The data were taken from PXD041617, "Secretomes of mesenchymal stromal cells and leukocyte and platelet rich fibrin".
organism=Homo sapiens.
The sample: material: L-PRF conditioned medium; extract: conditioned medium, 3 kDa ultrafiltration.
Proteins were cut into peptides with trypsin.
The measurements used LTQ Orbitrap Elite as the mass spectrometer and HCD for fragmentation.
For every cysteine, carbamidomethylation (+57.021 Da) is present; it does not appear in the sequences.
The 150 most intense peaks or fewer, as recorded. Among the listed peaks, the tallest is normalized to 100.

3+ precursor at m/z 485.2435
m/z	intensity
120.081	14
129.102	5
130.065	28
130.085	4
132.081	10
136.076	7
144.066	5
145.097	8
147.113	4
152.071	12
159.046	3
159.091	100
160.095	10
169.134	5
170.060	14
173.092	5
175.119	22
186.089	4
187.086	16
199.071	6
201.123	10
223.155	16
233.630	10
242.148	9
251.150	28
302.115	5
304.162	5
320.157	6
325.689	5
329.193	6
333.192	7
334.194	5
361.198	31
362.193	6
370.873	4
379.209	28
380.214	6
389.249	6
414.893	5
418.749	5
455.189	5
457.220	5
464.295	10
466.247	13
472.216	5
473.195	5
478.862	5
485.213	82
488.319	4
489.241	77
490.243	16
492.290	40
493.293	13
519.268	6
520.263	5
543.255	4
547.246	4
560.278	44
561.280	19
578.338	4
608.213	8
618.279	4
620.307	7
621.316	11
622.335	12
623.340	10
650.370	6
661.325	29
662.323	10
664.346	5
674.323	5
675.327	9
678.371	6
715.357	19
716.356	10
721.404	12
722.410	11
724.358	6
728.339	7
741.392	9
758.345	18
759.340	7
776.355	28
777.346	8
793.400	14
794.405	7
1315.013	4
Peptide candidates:
#1 HLQLWDTAGQER	very high
Elemental formula: C63H96N20O20; Mass error: -1.6 ppm; Intensity explained: 55%; Bond coverage: 9 of 11; Precursor neutral mass: 1452.709 Da; Specificity: one end was not made by the enzyme; Order not fixed by the main ion series: H1-L2, G9-Q10
Marked peaks: 175.12 y1 | 304.16 y2 | 489.24 y4 | 560.28 y5 | 661.33 y6 | 776.36 y7 | 251.15 b2 | 379.21 b3 | 492.29 b4 | 678.37 b5 | 793.40 b6 | 472.22 y4-NH3 | 543.26 y5-NH3 | 758.35 y7-H2O | 361.20 b3-H2O | 223.16 a2 | 464.30 a4 | 145.10 TA-CO internal | 173.09 TA internal | 186.09 GQ internal | 242.15 LQ internal | 302.12 WD internal | 159.09 W immonium | 160.10 W immonium 13C | 380.21 b3 13C | 490.24 y4 13C | 493.29 b4 13C | 561.28 y5 13C | 662.32 y6 13C | 794.41 b6 13C